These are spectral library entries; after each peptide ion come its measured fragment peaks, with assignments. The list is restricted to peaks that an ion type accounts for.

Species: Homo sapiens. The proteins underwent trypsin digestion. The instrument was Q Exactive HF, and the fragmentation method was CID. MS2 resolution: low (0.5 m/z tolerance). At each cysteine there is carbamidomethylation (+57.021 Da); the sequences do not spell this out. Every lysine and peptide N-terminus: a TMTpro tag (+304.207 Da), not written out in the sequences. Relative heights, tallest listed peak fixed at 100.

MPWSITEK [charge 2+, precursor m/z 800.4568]
408.26(14) a1; 436.23(57) b1; 437.23(5) b1 isotope
451.30(16) y1; 452.29(3) y1 isotope; 580.39(8) y2
582.90(4) y7^2+; 681.40(25) y3; 682.35(3) y3 isotope
691.34(3) a3; 719.37(9) b3; 720.35(3) b3 isotope
778.48(3) a4; 788.39(2) b4-H2O; 791.48(10) p-H2O^2+
794.50(3) y4; 806.40(3) b4; 881.52(15) y5
882.55(3) y5 isotope; 891.50(2) a5; 901.47(5) b5-H2O
919.49(9) b5; 920.41(2) b5 isotope; 1020.54(5) b6
1067.58(3) y6; 1131.61(3) b7-H2O; 1146.65(3) y7-H2O
1149.58(9) b7; 1150.57(3) b7 isotope; 1164.65(100) y7
1165.66(26) y7 isotope
Confidence: confident

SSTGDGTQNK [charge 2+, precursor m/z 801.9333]
392.27(7) b1; 451.32(15) y1; 479.38(4) b2
548.33(2) y2-NH3; 565.37(12) y2; 580.37(5) b3
676.39(3) y3-NH3; 693.50(9) y3; 694.43(2) y3 isotope
752.33(100) b5; 753.25(17) b5 isotope; 793.06(36) p-H2O^2+
833.39(3) y5-H2O; 834.54(4) y5-NH3; 851.46(95) y5
852.43(14) y5 isotope; 892.37(2) b7-H2O; 910.42(9) b7
966.49(4) y6; 1023.52(9) y7; 1038.49(11) b8
1134.52(2) b9-H2O; 1152.52(12) b9; 1153.54(6) b9 isotope
1211.61(12) y9
Confidence: confident

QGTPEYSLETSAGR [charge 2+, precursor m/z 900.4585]
405.24(14) a1; 433.31(52) b1; 434.32(16) b1 isotope
490.28(36) b2; 491.21(51) y5; 492.19(21) y5 isotope
563.38(33) a3; 573.38(12) b3-H2O; 591.37(100) b3
592.30(48) b3 isotope; 620.26(9) y6; 733.48(11) y7
817.44(41) b5; 820.43(21) y8; 980.45(17) b6
983.49(30) y9; 1050.55(10) b7-NH3; 1067.52(9) b7
1209.58(79) y11; 1309.62(14) b9; 1310.65(47) y12
1311.62(35) y12 isotope; 1350.67(10) y13-NH3; 1367.61(23) y13
1479.68(9) b11-H2O; 1568.69(9) b12; 1625.75(13) b13
1626.72(16) b13 isotope
Confidence: confident

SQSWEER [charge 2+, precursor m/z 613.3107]
175.15(7) y1; 287.17(6) y2-NH3; 304.22(61) y2
392.28(6) b1; 433.28(12) y3; 520.37(9) b2
589.34(6) b3-H2O; 604.45(40) p-H2O^2+; 607.35(10) b3
619.30(7) y4; 706.28(5) y5; 793.39(17) b4
794.39(4) b4 isotope; 834.33(5) y6; 904.39(5) b5-H2O
922.41(100) b5; 923.43(16) b5 isotope; 1051.48(39) b6
1052.47(8) b6 isotope
Confidence: confident

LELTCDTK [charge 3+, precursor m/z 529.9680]
451.27(49) y1; 512.28(39) y6-H2O^2+; 521.41(86) y6^2+
523.99(100) p-H2O^3+; 552.32(16) y2; 569.39(37) b7^2+
660.38(12) b3; 667.42(12) y3; 761.45(19) b4
762.44(8) b4 isotope
Confidence: confident